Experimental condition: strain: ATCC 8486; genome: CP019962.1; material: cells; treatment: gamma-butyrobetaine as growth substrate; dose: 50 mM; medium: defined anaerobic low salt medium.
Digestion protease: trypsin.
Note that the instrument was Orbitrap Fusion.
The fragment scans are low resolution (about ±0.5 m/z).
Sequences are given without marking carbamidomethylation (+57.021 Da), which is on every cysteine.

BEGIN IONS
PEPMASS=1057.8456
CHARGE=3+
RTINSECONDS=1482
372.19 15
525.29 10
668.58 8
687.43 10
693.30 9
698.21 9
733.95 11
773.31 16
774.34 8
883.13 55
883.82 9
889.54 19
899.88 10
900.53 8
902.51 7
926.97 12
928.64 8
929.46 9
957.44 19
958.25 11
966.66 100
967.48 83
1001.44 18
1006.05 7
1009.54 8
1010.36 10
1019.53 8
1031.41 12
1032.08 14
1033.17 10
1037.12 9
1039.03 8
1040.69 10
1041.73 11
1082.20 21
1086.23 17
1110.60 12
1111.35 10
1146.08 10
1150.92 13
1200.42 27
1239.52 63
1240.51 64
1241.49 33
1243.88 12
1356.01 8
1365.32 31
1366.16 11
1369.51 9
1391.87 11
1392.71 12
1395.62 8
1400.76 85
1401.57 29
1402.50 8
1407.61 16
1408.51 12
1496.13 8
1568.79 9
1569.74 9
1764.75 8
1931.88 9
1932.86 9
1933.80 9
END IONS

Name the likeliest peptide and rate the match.
1. HVASASEQAQTEPAPVAEQPAAEVSNEAPQK (0.99)

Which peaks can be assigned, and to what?
372.19 is y3; 773.31 is y7; 1001.44 is y9; 1240.51 is y12; 1568.79 is y15; 1764.75 is y17; 883.13 is y17^2+; 1031.41 is y20^2+; 1082.20 is y21^2+; 1146.08 is y22^2+; 1009.54 is b10; 1110.60 is b11; 1239.52 is b12; 668.58 is b13^2+; 1407.61 is b14; 902.51 is b18^2+; 1931.88 is b19; 966.66 is b19^2+; 1086.23 is b22^2+; 1150.92 is b23^2+; 1200.42 is b24^2+; 1243.88 is b25^2+; 1365.32 is b27^2+; 1400.76 is b28^2+; 957.44 is b19-H2O^2+; 1006.05 is b20-H2O^2+; 1356.01 is b27-H2O^2+; 774.34 is y7 isotope; 1241.49 is y12 isotope; 1408.51 is b14 isotope; 1569.74 is y15 isotope

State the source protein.
AAA domain (Dynein-related subfamily) (B2M23_13105, A0AAC9W379), residues 558 to 588; the same sequence is also encoded elsewhere (other genes: 1).

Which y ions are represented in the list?
y3, y7, y9, y12, y15, y17, y20, y21 and y22.